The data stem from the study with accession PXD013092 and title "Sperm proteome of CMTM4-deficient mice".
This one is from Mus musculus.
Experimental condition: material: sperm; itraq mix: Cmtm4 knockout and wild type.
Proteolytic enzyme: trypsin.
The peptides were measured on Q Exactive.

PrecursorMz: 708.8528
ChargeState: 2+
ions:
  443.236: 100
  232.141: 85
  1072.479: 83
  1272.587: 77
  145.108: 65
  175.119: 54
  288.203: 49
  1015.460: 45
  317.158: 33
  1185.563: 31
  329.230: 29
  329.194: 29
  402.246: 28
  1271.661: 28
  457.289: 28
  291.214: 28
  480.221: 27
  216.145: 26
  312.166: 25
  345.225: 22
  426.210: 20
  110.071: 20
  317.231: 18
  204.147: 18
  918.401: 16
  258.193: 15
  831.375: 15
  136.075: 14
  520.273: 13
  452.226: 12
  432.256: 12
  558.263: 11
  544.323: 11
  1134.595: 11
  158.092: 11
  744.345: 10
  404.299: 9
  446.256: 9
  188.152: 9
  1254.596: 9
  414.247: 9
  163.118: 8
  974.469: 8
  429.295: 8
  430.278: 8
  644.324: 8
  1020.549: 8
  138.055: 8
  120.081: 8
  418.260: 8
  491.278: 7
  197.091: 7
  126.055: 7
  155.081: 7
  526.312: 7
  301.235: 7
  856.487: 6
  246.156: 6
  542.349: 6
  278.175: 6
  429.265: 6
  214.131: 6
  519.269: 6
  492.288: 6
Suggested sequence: (itraq4)-SIGPSSWDNPGR
Posterior probability: 0.99
Elemental formula: C58[13C]3H93N18[15N]O20; Cleavages seen: 11 of 11; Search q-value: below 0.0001; Organism: Mus musculus; Measured neutral mass: 1415.691 Da; Stretches of unproven order: none
Annotation: y1 at 175.119, y3 at 329.194, y4 at 443.236, y5 at 558.263, y6 at 744.345, y7 at 831.375, y8 at 918.401, y9 at 1015.460, y10 at 1072.479, b1 at 232.141, b2 at 345.225, b3 at 402.246, b8 at 974.469, b10 at 1185.563, y1-NH3 at 158.092, y2-H2O at 214.131, y3-NH3 at 312.166, y4-NH3 at 426.210, a1 at 204.147, a2 at 317.231, int. GP at 155.081, whole tag at 145.108